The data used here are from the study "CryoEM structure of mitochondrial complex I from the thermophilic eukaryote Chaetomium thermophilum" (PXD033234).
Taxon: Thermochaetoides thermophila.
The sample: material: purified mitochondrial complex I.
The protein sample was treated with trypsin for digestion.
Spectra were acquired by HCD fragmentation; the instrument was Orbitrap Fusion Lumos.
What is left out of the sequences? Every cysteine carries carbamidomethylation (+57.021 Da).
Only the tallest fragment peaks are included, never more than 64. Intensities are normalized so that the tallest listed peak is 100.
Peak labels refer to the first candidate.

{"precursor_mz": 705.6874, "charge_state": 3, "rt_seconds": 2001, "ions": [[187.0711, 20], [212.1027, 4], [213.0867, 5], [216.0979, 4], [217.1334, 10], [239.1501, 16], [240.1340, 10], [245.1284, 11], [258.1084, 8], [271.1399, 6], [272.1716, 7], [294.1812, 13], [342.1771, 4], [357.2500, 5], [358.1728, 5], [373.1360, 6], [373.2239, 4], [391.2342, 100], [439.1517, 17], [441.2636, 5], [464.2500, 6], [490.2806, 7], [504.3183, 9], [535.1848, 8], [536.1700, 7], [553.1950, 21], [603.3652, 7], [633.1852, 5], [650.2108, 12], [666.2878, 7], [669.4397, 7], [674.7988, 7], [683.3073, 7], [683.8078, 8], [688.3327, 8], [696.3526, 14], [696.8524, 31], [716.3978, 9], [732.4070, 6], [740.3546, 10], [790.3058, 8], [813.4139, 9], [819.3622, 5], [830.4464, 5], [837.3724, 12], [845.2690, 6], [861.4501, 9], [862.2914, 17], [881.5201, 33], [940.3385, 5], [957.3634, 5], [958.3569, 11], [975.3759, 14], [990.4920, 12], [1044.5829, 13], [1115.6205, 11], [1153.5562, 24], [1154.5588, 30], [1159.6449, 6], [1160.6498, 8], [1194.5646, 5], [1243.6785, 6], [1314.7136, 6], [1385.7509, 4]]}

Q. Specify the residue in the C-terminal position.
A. Arginine, written R.

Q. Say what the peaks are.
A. 272.1716 [y2] | 669.4397 [y6] | 881.5201 [y8] | 441.2636 [y8++] | 1044.5829 [y9] | 1115.6205 [y10] | 1243.6785 [y11] | 1314.7136 [y12] | 1385.7509 [y13] | 187.0711 [b2] | 258.1084 [b3] | 373.1360 [b4]

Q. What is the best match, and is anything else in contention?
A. DAADASQAAAQAYPDAVKVPR
Assignment confidence: very strong
Other candidates: none

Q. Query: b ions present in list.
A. b2, b3 and b4.

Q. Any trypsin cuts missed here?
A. Yes; the enzyme missed 1, after K18.